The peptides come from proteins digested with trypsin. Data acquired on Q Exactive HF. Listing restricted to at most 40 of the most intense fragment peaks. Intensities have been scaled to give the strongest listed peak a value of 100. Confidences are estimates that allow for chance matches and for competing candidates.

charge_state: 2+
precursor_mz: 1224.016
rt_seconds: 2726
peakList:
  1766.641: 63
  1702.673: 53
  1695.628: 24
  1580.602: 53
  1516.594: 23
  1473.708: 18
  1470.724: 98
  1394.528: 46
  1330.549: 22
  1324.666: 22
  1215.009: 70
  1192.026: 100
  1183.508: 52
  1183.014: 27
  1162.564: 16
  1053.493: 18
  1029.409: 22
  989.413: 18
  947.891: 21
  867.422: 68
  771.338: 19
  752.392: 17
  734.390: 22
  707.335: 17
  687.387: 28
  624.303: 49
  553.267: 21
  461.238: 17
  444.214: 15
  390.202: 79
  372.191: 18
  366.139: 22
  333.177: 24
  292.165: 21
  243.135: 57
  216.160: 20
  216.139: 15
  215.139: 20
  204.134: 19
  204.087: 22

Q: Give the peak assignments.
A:
ion	m/z
y2	204.134
y3	333.177
y4	461.238
y5	624.303
y6	771.338
y8	989.413
y12	1394.528
y14	1580.602
y15	1695.628
y16	1766.641
y17++	947.891
y18++	1029.409
b2	243.135
b3	390.202
b4	553.267
b6	752.392
b7	867.422
b9	1053.493
y4-NH3	444.214
y6-CH4SO	707.335
y12-CH4SO	1330.549
y16-CH4SO	1702.673
b3-H2O	372.191
b6-H2O	734.390
a2	215.139
precursor-H2O++	1215.009
internal YK	292.165

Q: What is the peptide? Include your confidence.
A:
- ELFYKADGESC[Carbamidomethyl]SASMM[Oxidation]YQEGK, probability 0.90
- ELFYKADGESC[Carbamidomethyl]SASM[Oxidation]MYQEGK, probability 0.10
The peaks do not settle the modification site.

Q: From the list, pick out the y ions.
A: y2, y3, y4, y5, y6, y8, y12, y14, y15, y16, y17 and y18.